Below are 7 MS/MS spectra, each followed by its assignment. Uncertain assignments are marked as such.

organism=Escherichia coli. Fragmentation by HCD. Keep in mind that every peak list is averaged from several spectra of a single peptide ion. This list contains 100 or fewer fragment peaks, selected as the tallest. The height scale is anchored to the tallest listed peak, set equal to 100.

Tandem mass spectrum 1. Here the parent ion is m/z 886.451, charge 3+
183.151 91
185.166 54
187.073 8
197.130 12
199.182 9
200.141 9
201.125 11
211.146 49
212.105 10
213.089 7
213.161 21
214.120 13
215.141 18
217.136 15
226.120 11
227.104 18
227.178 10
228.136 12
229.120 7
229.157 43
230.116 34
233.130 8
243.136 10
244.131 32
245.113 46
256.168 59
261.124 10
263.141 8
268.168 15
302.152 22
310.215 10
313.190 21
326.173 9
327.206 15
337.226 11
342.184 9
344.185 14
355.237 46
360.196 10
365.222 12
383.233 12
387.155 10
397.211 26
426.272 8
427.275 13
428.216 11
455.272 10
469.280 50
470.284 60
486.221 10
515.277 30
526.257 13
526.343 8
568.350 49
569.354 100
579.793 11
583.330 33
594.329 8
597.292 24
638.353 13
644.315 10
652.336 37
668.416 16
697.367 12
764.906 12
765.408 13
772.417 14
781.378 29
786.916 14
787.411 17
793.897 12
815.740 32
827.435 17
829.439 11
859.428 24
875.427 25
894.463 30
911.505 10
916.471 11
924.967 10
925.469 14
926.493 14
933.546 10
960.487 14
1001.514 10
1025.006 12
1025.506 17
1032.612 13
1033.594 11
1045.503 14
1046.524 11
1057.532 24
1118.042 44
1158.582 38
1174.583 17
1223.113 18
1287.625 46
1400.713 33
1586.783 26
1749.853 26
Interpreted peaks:
mz,ion
302.152,y2 +PW
515.277,y4 +GR
652.336,y5 +H
781.378,y6 +E
894.463,y7 +L
1057.532,y8 +Y
1158.582,y9 +T
579.793,y9++
1287.625,y10 +E
644.315,y10++
1400.713,y11 +L
1586.783,y12 +W
793.897,y12++
1749.853,y13 +Y
875.427,y13++
924.967,y14++ +V
960.487,y15++ +A
1025.006,y16++ +E
1118.042,y18++ +GE
1174.583,y19++ +L
1223.113,y20++ +P
815.740,y20+++
213.161,b2 +LV
310.215,b3 +P
185.166,a2
268.168,internal PLG
326.173,internal LET-H2O
344.185,internal LET
387.155,internal GEEA
397.211,internal PLGE
526.257,internal PLGEE
597.292,internal PLGEEA
925.469,y14++ iso1
1025.506,y16++ iso1
ID: LVPLGEEAVYWLETYLEHGRPW
Estimated confidence: confident, 99%
Close rivals: n/a
Theoretical neutral mass: 2656.3326 Da; Taxon: Escherichia coli

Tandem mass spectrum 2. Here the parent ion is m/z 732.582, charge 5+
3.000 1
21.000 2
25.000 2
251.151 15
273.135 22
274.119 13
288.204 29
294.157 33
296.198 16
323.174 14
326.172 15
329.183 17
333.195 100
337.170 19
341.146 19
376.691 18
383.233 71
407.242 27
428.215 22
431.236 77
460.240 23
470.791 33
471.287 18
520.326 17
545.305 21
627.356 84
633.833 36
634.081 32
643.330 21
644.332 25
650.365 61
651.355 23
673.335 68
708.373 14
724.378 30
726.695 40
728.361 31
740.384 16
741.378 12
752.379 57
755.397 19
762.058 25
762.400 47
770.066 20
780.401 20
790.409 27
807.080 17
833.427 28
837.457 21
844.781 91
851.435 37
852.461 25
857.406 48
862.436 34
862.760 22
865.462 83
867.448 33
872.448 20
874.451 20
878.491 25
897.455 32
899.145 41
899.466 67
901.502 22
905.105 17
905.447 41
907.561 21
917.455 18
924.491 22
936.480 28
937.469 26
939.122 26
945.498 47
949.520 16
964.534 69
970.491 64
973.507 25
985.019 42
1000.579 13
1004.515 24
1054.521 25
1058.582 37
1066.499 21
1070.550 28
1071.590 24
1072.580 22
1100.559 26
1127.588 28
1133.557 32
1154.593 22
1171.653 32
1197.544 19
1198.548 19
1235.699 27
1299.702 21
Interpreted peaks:
mz,ion
333.195,y2 +WK
673.335,y6
337.170,y6++
872.448,y8 +AK
973.507,y9 +T
1072.580,y10 +V
878.491,y16++
1004.515,y18++ +HD
844.781,y22+++
899.145,y23+++ +Y
752.379,b6
376.691,b6++
865.462,b7 +L
964.534,b8 +V
1127.588,b9 +Y
428.215,y8-NH3++
724.378,a6
837.457,a7
341.146,internal PAGD
899.466,y23+++ iso1
ID: LPHFEQLVYPQWLHDLQQGKEVTAKPAGDWK
Estimated confidence: leaning, 75%
Close rivals: LPHFEQLVYPQWLHN[Deamidated]LQQGKEVTAKPAGDWK - doubtful, 15%

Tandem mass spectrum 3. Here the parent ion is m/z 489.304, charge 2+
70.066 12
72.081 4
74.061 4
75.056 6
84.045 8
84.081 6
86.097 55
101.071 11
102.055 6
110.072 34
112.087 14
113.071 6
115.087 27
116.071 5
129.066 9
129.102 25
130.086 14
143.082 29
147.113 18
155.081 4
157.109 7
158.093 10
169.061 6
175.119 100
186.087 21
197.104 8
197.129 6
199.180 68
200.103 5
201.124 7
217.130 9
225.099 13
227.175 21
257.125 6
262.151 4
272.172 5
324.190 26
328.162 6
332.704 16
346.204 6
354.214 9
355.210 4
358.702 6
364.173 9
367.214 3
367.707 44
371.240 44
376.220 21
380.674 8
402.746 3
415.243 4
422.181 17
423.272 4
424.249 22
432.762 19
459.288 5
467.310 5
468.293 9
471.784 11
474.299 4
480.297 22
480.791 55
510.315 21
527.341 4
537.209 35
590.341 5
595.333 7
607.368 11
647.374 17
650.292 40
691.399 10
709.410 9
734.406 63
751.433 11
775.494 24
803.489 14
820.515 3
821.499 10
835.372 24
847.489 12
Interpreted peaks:
mz,ion
175.119,y1 +R
371.240,y3 +PV
527.341,y4 +R
332.704,y5++ +H
751.433,y6 +S
376.220,y6++
432.762,y7++ +L
227.175,b2 +LL
607.368,b5 +SHR
803.489,b7 +PV
157.109,y1-H2O
158.093,y1-NH3
354.214,y3-NH3
510.315,y4-NH3
647.374,y5-NH3
324.190,y5-NH3++
734.406,y6-NH3
367.214,y6-H2O++
367.707,y6-NH3++
847.489,y7-NH3
424.249,y7-NH3++
217.130,b4-H2O++
590.341,b5-NH3
199.180,a2
775.494,a7
480.297,precursor-H2O++
480.791,precursor-NH3++
197.104,internal SH-CO
197.129,internal PV
201.124,internal LS
225.099,internal SH
70.066,imm. P
72.081,imm. V
86.097,imm. L/I
110.072,imm. H
112.087,imm. R-NH3
ID: LLSHRPVR
Estimated confidence: confident, 99%
Close rivals: n/a
Theoretical neutral mass: 976.5930 Da; Taxon: Escherichia coli

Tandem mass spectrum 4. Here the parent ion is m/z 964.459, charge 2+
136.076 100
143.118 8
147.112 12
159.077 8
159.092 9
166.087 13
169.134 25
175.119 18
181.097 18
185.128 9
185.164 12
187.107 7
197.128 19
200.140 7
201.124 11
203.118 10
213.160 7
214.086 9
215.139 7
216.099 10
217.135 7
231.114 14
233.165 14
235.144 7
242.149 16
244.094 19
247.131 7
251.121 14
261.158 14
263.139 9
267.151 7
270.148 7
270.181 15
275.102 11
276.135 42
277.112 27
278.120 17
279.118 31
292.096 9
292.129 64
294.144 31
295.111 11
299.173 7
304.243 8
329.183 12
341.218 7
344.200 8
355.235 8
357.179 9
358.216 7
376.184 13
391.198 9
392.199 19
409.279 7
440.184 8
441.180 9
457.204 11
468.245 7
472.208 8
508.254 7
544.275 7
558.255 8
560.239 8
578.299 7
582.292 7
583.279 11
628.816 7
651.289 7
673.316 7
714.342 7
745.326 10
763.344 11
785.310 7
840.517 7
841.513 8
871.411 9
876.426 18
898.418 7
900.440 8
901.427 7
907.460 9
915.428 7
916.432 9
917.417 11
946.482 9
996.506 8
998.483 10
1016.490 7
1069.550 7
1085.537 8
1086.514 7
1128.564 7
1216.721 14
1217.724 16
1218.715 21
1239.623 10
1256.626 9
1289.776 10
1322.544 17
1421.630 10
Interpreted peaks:
mz,ion
166.087,y1 +F
294.144,y2 +Q
457.204,y3 +Y
558.255,y4 +T
916.432,y8
1128.564,y10 +IV
341.218,b3 +LNI
1239.623,b12
276.135,y2-H2O
440.184,y3-NH3
898.418,y8-H2O
200.140,a2
270.181,internal VAV
136.076,imm. Y
ID: LNINN[Deamidated]DDIVAVGMTYQF
Estimated confidence: tentative, 45%
Close rivals: LNIN[Deamidated]NDDIVAVGMTYQF - tentative, 45%; LN[Deamidated]INNDDIVAVGMTYQF - doubtful, 5%
Too few site-determining ions to place the modification firmly.
Taxon: Escherichia coli

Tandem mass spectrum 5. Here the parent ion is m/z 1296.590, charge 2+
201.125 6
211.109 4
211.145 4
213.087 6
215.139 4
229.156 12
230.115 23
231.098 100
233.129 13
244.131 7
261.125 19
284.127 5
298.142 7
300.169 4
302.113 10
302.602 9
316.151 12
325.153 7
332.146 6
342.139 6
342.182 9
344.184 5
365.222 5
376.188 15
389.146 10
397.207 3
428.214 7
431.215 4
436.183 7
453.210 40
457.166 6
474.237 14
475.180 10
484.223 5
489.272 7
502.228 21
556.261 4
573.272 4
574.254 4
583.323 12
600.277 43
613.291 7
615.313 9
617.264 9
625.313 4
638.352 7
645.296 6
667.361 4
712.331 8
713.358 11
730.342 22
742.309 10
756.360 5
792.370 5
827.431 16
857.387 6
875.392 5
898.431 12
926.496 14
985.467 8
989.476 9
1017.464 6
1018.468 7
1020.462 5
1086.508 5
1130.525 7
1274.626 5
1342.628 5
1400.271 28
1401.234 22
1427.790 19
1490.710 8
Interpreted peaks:
mz,ion
231.098,y2 +PN[Deamidated]
332.146,y3 +T
201.125,b2 +LS
316.151,b3 +D
502.228,b4 +W
615.313,b5 +L
730.342,b6 +D
898.431,b8 +PA
985.467,b9 +S
1086.508,b10 +T
1342.628,b13 +GAQ
213.087,y2-H2O
298.142,b3-H2O
484.223,b4-H2O
712.331,b6-H2O
474.237,a4
230.115,internal TGA
284.127,internal DPA
376.188,internal FID
389.146,internal SDW
397.207,internal LDPA
ID: LSDWLDPASTGAQFIDGLDSGGGTPN[Deamidated]
Estimated confidence: fairly confident, 90%
Close rivals: n/a
Theoretical neutral mass: 2591.1664 Da

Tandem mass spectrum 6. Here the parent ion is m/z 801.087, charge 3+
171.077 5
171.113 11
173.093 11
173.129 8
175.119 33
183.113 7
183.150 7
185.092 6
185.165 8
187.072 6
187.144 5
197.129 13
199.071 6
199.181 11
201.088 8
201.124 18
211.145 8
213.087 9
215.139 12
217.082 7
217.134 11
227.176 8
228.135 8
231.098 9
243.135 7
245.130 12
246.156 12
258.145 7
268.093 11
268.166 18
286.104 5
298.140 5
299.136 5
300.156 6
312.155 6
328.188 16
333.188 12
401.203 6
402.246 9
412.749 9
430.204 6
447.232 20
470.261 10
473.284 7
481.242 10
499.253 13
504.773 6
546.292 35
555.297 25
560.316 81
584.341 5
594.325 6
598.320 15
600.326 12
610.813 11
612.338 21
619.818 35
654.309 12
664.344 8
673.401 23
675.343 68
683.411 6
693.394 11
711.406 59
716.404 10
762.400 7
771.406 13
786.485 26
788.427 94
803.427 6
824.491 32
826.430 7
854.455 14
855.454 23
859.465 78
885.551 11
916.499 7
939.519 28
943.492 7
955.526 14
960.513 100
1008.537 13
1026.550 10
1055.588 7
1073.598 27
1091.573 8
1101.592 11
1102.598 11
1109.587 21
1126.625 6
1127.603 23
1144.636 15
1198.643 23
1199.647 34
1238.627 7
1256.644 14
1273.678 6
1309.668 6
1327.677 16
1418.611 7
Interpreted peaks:
mz,ion
175.119,y1 +R
246.156,y2 +A
333.188,y3 +S
211.145,b2 +LP
499.253,b6
612.338,b7 +I
711.406,b8 +V
824.491,b9 +I
939.519,b10 +D
1026.550,b11 +S
1127.603,b12 +T
1256.644,b13 +E
1327.677,b14 +A
430.204,y4-H2O
771.406,y7-H2O
943.492,y9-H2O
594.325,b7-H2O
693.394,b8-H2O
1008.537,b11-H2O
1109.587,b12-H2O
1238.627,b13-H2O
1309.668,b14-H2O
183.150,a2
584.341,a7
683.411,a8
258.145,internal GSI
299.136,internal PSGG
300.156,internal AID
328.188,internal VID
401.203,internal TAID
ID: LPSGGSIVIDSTEALTAIDIN[Deamidated]SAR
Estimated confidence: leaning, 75%
Close rivals: PLSGGSIVIDSTEALTAIDIN[Deamidated]SAR - doubtful, 20%
These differ by one swap of neighbours.

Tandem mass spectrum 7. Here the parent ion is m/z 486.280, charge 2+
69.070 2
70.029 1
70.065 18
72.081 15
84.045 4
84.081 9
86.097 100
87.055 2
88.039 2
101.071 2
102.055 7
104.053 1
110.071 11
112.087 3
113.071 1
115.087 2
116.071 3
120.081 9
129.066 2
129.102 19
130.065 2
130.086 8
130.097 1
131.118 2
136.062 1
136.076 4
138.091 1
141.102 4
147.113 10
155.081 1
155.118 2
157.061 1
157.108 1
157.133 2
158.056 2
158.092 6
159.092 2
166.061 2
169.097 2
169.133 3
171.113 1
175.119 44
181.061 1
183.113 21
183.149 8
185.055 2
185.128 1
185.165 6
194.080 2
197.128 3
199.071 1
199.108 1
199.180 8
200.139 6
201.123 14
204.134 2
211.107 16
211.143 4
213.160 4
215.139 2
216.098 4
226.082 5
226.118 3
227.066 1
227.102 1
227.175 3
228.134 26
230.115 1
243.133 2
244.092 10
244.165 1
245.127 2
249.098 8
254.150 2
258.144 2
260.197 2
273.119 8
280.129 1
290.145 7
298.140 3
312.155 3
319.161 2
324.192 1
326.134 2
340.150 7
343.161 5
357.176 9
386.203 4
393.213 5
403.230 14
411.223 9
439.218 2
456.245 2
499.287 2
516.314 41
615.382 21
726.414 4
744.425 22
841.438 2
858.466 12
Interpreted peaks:
mz,ion
175.119,y1 +R
290.145,y2 +D
403.230,y3 +I
516.314,y4 +L
615.382,y5 +V
744.425,y6 +E
858.466,y7 +N
228.134,b2 +LN
357.176,b3 +E
456.245,b4 +V
157.108,y1-H2O
158.092,y1-NH3
273.119,y2-NH3
386.203,y3-NH3
499.287,y4-NH3
726.414,y6-H2O
841.438,y7-NH3
211.107,b2-NH3
340.150,b3-NH3
439.218,b4-NH3
200.139,a2
185.165,internal VL-CO
199.180,internal LI-CO
213.160,internal VL
216.098,internal NE-CO
226.082,internal NE-H2O
227.175,internal LI
244.092,internal NE
343.161,internal NEV
72.081,imm. V
84.045,imm. E-H2O
86.097,imm. L/I
87.055,imm. N
88.039,imm. D
102.055,imm. E
112.087,imm. R-NH3
ID: LNEVLIDR
Estimated confidence: confident, 99%
Close rivals: n/a
Theoretical neutral mass: 970.5447 Da; Taxon: Escherichia coli